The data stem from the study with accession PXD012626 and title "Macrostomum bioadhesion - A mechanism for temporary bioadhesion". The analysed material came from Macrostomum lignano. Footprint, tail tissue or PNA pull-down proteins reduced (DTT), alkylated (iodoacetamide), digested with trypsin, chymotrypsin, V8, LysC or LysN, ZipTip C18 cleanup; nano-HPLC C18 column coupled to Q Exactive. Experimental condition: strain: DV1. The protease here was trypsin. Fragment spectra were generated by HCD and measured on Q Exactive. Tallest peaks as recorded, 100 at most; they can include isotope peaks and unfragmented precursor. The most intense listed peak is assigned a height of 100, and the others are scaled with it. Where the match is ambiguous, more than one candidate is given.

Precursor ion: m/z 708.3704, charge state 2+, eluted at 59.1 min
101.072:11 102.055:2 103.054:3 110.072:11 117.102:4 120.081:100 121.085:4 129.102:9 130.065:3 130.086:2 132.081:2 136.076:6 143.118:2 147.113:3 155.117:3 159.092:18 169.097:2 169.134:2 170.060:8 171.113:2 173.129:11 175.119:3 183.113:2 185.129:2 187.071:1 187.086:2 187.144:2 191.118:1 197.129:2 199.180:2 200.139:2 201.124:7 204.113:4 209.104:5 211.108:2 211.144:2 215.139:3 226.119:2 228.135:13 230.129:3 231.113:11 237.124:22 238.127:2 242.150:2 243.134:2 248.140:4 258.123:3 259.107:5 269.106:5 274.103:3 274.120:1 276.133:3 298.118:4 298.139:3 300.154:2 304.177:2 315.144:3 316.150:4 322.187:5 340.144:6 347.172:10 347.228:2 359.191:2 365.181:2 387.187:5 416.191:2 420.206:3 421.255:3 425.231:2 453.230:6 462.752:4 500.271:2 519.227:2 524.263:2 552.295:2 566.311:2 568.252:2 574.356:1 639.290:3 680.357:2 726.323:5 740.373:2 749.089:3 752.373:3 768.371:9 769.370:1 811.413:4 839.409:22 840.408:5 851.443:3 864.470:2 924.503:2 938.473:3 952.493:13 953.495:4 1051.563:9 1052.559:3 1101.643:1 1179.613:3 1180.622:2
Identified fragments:
101.072  Imm-Q
110.072  Imm-H
120.081  Imm-F
121.085  Imm-F isotope
173.129  a2
183.113  b2-H2O
185.129  AI internal
187.071  DA internal
200.139  VQ-CO internal
201.124  b2
209.104  HA internal
228.135  VQ internal
237.124  y2
238.127  y2 isotope
248.140  QF-CO internal
269.106  MH internal
274.103  SDA internal
276.133  QF internal
298.139  b3-H2O
300.154  DAI internal
316.150  b3
322.187  HAI internal
340.144  MHA internal
347.172  y3-H2O
359.191  a4
365.181  y3
387.187  b4
420.206  b8 2+
421.255  HAIV internal
453.230  AIMH internal
500.271  b5
740.373  a7
768.371  b7
769.370  b7 isotope
811.413  a8
839.409  b8
840.408  b8 isotope
924.503  a9
952.493  b9
953.495  b9 isotope
1051.563  b10
1052.559  b10 isotope
1179.613  b11
1180.622  b11 isotope
Match: LSDAIMHAIVQFA
ID confidence: 0.99
Cleavages seen: 9 of 12
Neutral mass: 1414.726 Da
Order not fixed by the main ion series: L1-S2, M6-H7, F12-A13